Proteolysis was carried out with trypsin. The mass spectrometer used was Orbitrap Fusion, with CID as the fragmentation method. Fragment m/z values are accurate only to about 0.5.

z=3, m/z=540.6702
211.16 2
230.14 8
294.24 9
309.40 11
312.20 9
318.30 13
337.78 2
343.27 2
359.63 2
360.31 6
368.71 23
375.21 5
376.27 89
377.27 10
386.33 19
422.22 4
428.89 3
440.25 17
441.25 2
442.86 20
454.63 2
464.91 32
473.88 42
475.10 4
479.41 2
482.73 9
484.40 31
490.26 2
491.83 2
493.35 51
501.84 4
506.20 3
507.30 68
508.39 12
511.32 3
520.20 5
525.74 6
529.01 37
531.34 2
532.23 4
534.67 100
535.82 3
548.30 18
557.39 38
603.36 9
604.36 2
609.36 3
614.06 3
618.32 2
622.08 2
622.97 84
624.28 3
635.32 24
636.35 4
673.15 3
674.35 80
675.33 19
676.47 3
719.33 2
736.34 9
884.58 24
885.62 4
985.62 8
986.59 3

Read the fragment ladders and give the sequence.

The 3+ precursor at m/z 540.6702 corresponds to a neutral mass of 1618.989 Da.

Take water plus a proton (19.018) as the start and read the y series from the C-terminus:
y1 376.27: +357.25 = K(+229.16)
y2 507.30: +131.03 = M
y3 635.32: +128.02 = Q
y4 736.34: +101.02 = T
Last y ion to whole peptide (MH+): 883.66 = a gap of unknown composition

Take a proton (1.007) as the start and read the b series from the N-terminus:
b1 343.27: +342.26 = L/I with the terminal +229.16
b3 603.36: +260.09 = a gap consistent with E + M, or F + L/I, or L/I + M(+15.99), or P + Y
b4 674.35: +70.99 = A
b6 884.58: +210.23 = a gap consistent with L/I + P
b7 985.62: +101.04 = T
Remaining mass between the last b ion and MH+ - H2O: 616.37 = a gap of unknown composition

These steps get as far as [TMT6plex]-L[gap 260.09]A[gap 210.23]TQMK[TMT6plex], leaving the gaps open. Each L may be isoleucine.

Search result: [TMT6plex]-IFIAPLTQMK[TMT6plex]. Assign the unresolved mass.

260.09 Da is FI, whose residues add up to 260.152.
210.23 Da is PL, whose residues add up to 210.137.
Its calculated mass is 1618.989 Da, and the precursor gives 1618.989.

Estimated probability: 0.99
Annotated peaks:
- 534.67: prec-H2O^3
- 376.27: y1
- 622.97: b9^2
- 674.35: b4
- 507.30: y2
- 493.35: b7^2
- 473.88: y6^2
- 557.39: b8^2
- 464.91: y6-H2O^2
- 484.40: b7-H2O^2
- 884.58: b6
- 635.32: y3
- 368.71: y4^2
- 442.86: b6^2
- 386.33: b5^2
- 675.33: b4+i
- 548.30: b8-H2O^2
- 318.30: y3^2
- 508.39: y2+i
- 377.27: y1+i
- 603.36: b3
- 736.34: y4
- 985.62: b7
- 885.62: b6+i
- 636.35: y3+i
- 986.59: b7+i
- 343.27: b1
- 604.36: b3+i
- 618.32: y3-NH3